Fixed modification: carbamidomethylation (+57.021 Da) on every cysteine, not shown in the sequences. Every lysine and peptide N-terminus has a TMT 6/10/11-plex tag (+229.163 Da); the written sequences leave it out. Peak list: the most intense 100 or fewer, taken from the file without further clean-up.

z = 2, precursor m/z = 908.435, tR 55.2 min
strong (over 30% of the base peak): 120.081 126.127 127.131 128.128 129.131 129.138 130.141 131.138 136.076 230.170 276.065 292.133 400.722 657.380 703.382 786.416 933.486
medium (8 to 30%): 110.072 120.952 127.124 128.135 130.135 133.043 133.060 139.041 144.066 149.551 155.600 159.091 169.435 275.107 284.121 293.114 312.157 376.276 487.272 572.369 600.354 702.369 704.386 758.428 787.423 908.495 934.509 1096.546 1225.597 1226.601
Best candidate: EQLGEFYEALDCL
Probability correct: 0.99
Mods: only the fixed ones | Formula: C78[13C]4H123N16[15N]O27S | Monoisotopic mass: 1814.8600 Da | Matched intensity: 73% | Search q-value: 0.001 | Cleavage: one end was not made by the enzyme
Interpreted peaks: 292.13: y2; 487.27: b2; 600.35: b3; 657.38: b4; 786.42: b5; 933.49: b6; 1096.55: b7; 1225.60: b8; 572.37: a3; 758.43: a5; 276.07: int. DC; 293.11: int. YE; 120.08: Imm-F; 133.04: Imm-C(cam); 136.08: Imm-Y; 230.17: cleaved tag; 126.13: reporter ion; 127.12: reporter ion; 127.13: reporter ion; 128.13: reporter ion; 128.14: reporter ion; 129.13: reporter ion; 129.14: reporter ion; 130.14: reporter ion; 130.14: reporter ion; 131.14: reporter ion; 787.42: b5 13C; 1226.60: b8 13C

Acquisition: Organism of origin: Homo sapiens. The study characterizes the vitreous proteome and phosphoproteome of patients with idiopathic epiretinal membrane, compared with patients with idiopathic macular hole as controls, to find fibrosis-related biomarkers and therapeutic targets. Samples were TMT-labelled and pooled, with parallel reaction monitoring used for verification. The sample: material: vitreous humor. Digestion enzyme: trypsin. How were the spectra acquired? On Orbitrap Exploris 480, using HCD.